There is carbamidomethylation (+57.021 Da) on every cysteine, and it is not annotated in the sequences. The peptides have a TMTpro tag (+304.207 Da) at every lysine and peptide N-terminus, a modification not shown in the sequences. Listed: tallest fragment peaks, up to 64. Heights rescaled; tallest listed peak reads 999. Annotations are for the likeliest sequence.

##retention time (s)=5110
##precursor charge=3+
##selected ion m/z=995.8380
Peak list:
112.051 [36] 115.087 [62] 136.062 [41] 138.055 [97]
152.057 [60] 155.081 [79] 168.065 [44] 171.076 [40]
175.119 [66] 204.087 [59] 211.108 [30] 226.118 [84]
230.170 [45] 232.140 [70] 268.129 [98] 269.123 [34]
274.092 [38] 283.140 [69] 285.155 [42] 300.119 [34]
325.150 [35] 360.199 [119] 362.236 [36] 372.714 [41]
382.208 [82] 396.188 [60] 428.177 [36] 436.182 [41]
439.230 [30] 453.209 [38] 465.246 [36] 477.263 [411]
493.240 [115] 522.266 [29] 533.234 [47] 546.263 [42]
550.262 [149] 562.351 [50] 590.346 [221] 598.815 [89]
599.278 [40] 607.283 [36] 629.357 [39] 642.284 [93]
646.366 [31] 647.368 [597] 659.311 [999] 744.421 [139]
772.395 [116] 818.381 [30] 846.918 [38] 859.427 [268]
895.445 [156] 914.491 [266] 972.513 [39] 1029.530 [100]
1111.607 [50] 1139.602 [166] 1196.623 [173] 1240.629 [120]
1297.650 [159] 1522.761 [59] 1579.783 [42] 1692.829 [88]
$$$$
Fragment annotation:
y1	175.119
y2	232.140
y3	360.199
y5	546.263
y6	659.311
y7	772.395
y8	859.427
y9	972.513
y10	1029.530
y12	1240.629
y13	1297.650
y15	1522.761
y16	1579.783
y17	1692.829
y17 2+	846.918
y18 2+	895.445
b1	362.236
b2	477.263
b3	590.346
b4	647.368
b5	744.421
b7	914.491
b9	1139.602
b10	1196.623
y6-NH3	642.284
b4-H2O	629.357
a3	562.351
a9	1111.607
int GP	155.081
int P[Oxidation]G	171.076
int PP[Oxidation]	211.108
int PQ	226.118
int GPP[Oxidation]	268.129
int GPN	269.123
int GPQ	283.140
int NGL	285.155
int P[Oxidation]GE	300.119
int GPP[Oxidation]G	325.150
int PNGL	382.208
int P[Oxidation]GPQ	396.188
int P[Oxidation]GEQ	428.177
int P[Oxidation]GPQG	453.209
int PP[Oxidation]GPQ	493.240
int PP[Oxidation]GPQG	550.262
Proposed sequence: GDIGPP[Oxidation]GPQGPP[Oxidation]GPQGPNGLSIP[Oxidation]GEQGR
How sure: favoured, 75%

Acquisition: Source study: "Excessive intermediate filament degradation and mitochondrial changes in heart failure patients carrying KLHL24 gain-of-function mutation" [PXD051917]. The sample originates from Homo sapiens. Enzyme: trypsin. Acquired on Orbitrap Exploris 480 with HCD.